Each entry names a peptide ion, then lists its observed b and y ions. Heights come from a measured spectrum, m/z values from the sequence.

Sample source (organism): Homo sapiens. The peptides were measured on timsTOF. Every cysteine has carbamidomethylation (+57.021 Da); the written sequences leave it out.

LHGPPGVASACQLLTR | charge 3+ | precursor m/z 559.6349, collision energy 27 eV
276.167 , 51 (y2); 308.172 , 71 (b3); 329.687 , 69 (b7^2); 365.206 , 76 (b8^2); 389.251 , 52 (y3)
395.716 , 91 (y6^2); 408.722 , 45 (b9^2); 431.234 , 56 (y7^2); 444.240 , 52 (b10^2); 474.750 , 100 (y8^2)
502.277 , 30 (b5); 502.335 , 35 (y4); 510.269 , 91 (y9^2); 524.256 , 77 (b11^2); 559.299 , 39 (b6)
630.393 , 68 (y5); 636.840 , 59 (y12^2); 644.827 , 71 (b13^2); 658.367 , 42 (b7); 729.404 , 56 (b8)
790.424 , 49 (y6); 816.436 , 61 (b9); 861.461 , 94 (y7); 887.473 , 26 (b10); 948.493 , 67 (y8)
1019.530 , 32 (y9); 1047.504 , 64 (b11); 1175.563 , 35 (b12)

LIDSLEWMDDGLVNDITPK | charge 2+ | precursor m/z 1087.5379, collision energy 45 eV
244.166 , 67 (y2); 342.202 , 23 (b3); 345.213 , 100 (y3); 429.234 , 48 (b4); 458.297 , 36 (y4)
542.318 , 36 (b5); 573.324 , 21 (y5); 671.361 , 50 (b6); 687.367 , 64 (y6); 786.436 , 14 (y7)
857.440 , 29 (b7); 956.541 , 36 (y9); 988.481 , 20 (b8); 1071.568 , 44 (y10); 1103.508 , 21 (b9)
1186.595 , 22 (y11); 1218.535 , 21 (b10); 1275.556 , 33 (b11); 1317.635 , 14 (y12); 1388.640 , 20 (b12)
1487.709 , 38 (b13); 1503.715 , 22 (y13); 1632.757 , 36 (y14)

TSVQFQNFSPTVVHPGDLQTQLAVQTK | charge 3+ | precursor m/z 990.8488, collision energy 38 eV
288.155 , 43 (b3); 416.214 , 47 (b4); 444.761 , 70 (y8^2); 475.287 , 43 (y4); 546.325 , 61 (y5)
563.282 , 58 (b5); 691.341 , 100 (b6); 699.883 , 85 (y13^2); 768.412 , 54 (y14^2); 805.384 , 88 (b7)
888.515 , 46 (y8); 952.452 , 38 (b8); 966.531 , 49 (y18^2); 1010.047 , 93 (y19^2); 1039.484 , 20 (b9)
1042.016 , 51 (b19^2); 1083.581 , 50 (y20^2); 1140.603 , 57 (y21^2); 1204.632 , 25 (y22^2); 1278.166 , 80 (y23^2)
1336.653 , 57 (b12); 1342.196 , 30 (y24^2)

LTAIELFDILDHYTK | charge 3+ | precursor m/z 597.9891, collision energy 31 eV
248.160 , 51 (y2); 286.176 , 48 (b3); 399.260 , 66 (b4); 411.224 , 42 (y3); 445.243 , 73 (y7^2)
548.283 , 30 (y4); 576.290 , 62 (y9^2); 632.832 , 76 (y10^2); 641.387 , 24 (b6); 663.310 , 66 (y5)
697.354 , 100 (y11^2); 753.896 , 57 (y12^2); 776.394 , 38 (y6); 789.414 , 41 (y13^2); 823.427 , 29 (b14^2)
839.938 , 71 (y14^2); 889.478 , 51 (y7); 903.482 , 51 (b8); 1004.505 , 60 (y8); 1151.573 , 55 (y9)
1264.657 , 34 (y10); 1393.700 , 34 (y11)

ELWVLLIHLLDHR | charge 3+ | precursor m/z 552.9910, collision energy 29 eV
395.720 , 77 (y6^2); 427.205 , 51 (y3); 540.289 , 39 (y4); 565.346 , 100 (y9^2); 653.373 , 27 (y5)
707.919 , 21 (y11^2); 790.432 , 55 (y6); 1016.600 , 18 (y8)

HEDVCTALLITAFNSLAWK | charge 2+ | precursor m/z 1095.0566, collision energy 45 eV
267.109 , 87 (b2); 333.192 , 100 (y2); 404.229 , 68 (y3); 481.204 , 53 (b4); 604.345 , 24 (y5)
641.235 , 42 (b5); 718.388 , 34 (y6); 813.320 , 50 (b7); 865.457 , 40 (y7); 1037.542 , 30 (y9)
1039.488 , 22 (b9); 1150.625 , 40 (y10); 1263.710 , 78 (y11)